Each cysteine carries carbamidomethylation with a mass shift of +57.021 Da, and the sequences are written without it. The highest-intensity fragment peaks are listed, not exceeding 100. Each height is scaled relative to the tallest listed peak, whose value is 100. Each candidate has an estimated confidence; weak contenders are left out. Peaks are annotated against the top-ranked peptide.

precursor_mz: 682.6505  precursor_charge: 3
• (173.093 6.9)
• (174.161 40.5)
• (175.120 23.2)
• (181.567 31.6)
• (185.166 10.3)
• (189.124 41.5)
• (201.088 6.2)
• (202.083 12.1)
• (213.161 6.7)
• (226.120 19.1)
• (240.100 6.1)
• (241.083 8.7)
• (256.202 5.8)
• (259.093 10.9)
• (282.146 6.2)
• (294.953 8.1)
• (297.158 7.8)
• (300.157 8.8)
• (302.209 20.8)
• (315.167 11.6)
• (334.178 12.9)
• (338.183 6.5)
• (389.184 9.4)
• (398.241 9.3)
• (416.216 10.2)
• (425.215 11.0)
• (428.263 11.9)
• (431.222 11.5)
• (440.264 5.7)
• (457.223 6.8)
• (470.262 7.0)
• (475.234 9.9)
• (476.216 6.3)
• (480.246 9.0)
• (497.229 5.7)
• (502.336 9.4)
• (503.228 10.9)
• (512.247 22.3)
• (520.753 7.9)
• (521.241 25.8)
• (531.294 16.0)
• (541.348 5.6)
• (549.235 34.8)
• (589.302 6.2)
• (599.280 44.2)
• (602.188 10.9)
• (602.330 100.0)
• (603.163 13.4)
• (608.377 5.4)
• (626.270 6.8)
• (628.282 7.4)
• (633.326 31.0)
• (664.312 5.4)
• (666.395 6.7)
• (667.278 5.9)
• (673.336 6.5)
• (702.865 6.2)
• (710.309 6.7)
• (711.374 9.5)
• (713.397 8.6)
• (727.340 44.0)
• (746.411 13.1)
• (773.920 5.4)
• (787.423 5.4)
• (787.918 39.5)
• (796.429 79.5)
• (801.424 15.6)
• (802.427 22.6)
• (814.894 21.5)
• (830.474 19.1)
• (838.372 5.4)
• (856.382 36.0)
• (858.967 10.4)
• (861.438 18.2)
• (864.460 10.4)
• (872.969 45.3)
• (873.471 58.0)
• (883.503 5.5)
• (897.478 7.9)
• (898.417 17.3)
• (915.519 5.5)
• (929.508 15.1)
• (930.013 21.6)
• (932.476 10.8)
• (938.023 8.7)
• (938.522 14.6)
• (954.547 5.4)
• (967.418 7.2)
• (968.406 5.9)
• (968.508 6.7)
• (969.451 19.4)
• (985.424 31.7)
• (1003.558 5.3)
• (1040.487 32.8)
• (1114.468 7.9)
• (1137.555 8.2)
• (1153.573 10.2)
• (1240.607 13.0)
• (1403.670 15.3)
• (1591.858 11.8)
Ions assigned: y1+ at 175.12, internal-LDA at 300.16, b2+ at 334.18, y2+ at 338.18, y3+ at 425.22, b6++ at 431.22, internal-K[Acetyl]EK[Acetyl] at 470.26, y4+ at 512.25, y5+ at 599.28, b4+ at 633.33, y6-NH3+ at 710.31, y6+ at 727.34, b5+ at 746.41, y7-H2O+ at 838.37, y7+ at 856.38, b6+ at 861.44, b7+ at 932.48, y8-H2O+ at 967.42, y8-NH3+ at 968.41, y8+ at 985.42, y9+ at 1114.47
Putative peptide: YK[Acetyl]EK[Acetyl]LDAEEEQSSSYR [0.85]
Mods: acetylation on K2 and acetylation on K4
Formula: C87H132N22O35
Error: +3.5 ppm
Intensity explained: 23%
Protein match: Protein SYG1 (SYG1, P40528)
Neutral mass: 2044.930 Da
Order not shown by the fragments: Y1-K2, E3-K4

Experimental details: The sample material stems from Saccharomyces cerevisiae. Sample details: material: cells; medium: medium lacking leucine and uracil. Proteins were proteolysed with trypsin. Measured on Orbitrap Eclipse (HCD).